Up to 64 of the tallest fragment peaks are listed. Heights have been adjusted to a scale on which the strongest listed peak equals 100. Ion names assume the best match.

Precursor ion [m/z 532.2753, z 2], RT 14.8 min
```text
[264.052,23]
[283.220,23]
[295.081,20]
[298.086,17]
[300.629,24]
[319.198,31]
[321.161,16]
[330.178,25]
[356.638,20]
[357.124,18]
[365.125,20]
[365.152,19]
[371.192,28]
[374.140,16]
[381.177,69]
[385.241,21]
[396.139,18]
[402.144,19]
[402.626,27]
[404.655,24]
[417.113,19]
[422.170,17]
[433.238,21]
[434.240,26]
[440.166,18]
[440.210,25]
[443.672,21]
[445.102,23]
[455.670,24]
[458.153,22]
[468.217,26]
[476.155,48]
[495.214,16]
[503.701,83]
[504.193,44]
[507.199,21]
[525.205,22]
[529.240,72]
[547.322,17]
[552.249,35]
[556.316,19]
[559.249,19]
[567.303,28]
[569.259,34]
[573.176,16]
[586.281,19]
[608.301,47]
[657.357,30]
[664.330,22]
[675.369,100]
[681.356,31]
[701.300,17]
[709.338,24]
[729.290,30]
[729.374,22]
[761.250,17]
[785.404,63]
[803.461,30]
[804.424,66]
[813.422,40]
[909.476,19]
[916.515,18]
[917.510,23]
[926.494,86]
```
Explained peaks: y(3) at 319.198; y(4) at 433.238; y(6)-H2O at 657.357; y(6) at 675.369; b(6)-CH4SO at 681.356; y(7)-H2O at 785.404; y(8) at 916.515
Leading candidate: M[+15.9949]IQELNTAK - 90%
Mods: oxidation on M1; Precursor error: -1.8 ppm; Share of listed intensity explained: 15%; Bond coverage: 4 of 8; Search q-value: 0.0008; Neutral mass: 1062.536 Da; Residues the ladder does not order: I2-Q3, E4-L5, T7-K9

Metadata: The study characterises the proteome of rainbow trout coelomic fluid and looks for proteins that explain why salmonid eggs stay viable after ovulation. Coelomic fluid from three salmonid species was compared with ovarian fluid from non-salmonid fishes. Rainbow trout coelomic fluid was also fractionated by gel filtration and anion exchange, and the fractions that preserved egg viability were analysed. Proteins were subjected to digestion with trypsin. Tandem mass spectra were obtained on timsTOF Pro.